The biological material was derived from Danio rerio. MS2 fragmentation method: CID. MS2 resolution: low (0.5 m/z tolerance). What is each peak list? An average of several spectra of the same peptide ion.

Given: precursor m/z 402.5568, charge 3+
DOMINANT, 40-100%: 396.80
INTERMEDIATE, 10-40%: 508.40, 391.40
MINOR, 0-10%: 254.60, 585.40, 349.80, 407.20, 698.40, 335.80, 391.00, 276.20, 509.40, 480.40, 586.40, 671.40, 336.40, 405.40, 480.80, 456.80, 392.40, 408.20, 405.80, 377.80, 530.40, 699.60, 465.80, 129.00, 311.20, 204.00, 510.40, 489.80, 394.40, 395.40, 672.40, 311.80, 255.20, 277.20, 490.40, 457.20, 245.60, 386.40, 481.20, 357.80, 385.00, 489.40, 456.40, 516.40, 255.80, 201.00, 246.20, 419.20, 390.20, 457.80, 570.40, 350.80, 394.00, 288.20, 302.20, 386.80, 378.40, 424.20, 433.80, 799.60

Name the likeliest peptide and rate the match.
KVLDELTMTR
Probability: 99%
Could also be: none

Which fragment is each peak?
y4++ 254.60, y2 276.20, b6++ 349.80, b7-H2O++ 391.40, parent-H2O+++ 396.80, y3 407.20, y3 M+1 408.20, b8-H2O++ 456.80, y8-H2O++ 480.80, y4 508.40, y4 M+1 509.40, b5 585.40, b5 M+1 586.40, b6 698.40, b6 M+1 699.60

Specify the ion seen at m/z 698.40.
Identity of m/z 698.40: b6 - the first 6 residues (KVLDEL), charge 1+.